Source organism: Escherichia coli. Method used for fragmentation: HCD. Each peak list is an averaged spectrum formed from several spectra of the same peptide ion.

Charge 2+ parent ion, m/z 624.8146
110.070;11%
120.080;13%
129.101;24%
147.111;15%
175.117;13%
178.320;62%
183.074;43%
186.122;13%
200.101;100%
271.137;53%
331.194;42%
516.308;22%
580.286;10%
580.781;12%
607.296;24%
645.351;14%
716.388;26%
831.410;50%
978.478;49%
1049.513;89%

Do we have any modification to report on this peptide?
No modifications to list.

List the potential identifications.
AQAFDAEGKPSK
Probability correct: 0.99
Not ruled out: n/a

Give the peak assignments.
200.101  b_2
1049.513  y_10
271.137  b_3
831.410  y_8
978.478  y_9
183.074  b_2-17
331.194  y_3
716.388  y_7
129.101  y_1-18
516.308  y_5
147.111  y_1
645.351  y_6
186.122  internal-GK
120.080  Imm-F
580.781  y_11-17^2+
580.286  y_11-18^2+